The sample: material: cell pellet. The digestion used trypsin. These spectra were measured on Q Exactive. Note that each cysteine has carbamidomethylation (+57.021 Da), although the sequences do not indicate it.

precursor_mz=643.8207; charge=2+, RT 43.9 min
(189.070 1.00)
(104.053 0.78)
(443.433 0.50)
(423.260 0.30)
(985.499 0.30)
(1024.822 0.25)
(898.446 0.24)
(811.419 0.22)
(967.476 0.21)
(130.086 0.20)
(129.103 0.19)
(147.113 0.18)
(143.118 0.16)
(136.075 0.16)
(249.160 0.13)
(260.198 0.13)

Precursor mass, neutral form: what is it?
It comes to 1285.627 Da, via (m/z − 1.00728) × 2.

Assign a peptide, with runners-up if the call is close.
* MGLSSSSDVYLK (prob. 99%)

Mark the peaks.
104.053 immonium M; 129.103 y1-H2O; 130.086 y1-NH3; 136.075 immonium Y; 147.113 y1; 189.070 b2; 260.198 y2; 423.260 y3; 811.419 y7; 898.446 y8; 967.476 y9-H2O; 985.499 y9